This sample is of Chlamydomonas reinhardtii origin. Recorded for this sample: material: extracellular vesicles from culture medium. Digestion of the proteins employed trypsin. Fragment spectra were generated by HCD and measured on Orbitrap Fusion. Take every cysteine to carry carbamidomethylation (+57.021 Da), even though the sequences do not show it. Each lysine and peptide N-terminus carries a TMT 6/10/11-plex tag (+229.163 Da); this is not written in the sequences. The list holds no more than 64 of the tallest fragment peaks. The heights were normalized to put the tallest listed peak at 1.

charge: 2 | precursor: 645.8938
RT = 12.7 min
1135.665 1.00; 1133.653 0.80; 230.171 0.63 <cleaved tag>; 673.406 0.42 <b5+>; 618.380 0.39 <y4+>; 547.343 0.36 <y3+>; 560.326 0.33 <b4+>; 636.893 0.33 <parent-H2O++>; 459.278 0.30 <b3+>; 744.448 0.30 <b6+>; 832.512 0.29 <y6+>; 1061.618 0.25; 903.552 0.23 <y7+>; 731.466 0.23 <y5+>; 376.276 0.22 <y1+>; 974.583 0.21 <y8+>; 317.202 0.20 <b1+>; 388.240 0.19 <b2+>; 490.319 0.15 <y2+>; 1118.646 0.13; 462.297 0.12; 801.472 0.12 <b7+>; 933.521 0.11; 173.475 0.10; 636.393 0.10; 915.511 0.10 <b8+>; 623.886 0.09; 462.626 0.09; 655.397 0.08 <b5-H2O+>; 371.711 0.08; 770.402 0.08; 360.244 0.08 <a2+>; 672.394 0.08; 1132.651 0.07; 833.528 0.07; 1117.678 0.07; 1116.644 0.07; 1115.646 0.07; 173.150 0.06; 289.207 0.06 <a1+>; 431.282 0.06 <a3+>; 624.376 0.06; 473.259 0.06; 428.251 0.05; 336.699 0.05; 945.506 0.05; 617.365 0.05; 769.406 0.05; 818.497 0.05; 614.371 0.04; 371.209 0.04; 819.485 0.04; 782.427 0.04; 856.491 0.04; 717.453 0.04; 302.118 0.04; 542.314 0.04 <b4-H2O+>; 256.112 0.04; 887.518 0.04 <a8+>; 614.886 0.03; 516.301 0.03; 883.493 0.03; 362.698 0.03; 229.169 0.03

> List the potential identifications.
SAATLAGNK
How sure: 0.99
Other contenders: none

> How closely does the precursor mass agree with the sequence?
Using the theoretical m/z of 645.8927, one obtains an error of +1.7 ppm.

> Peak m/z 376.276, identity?
The annotation at m/z 376.276 is y1+, which stands for the last residue (K), charge 1+.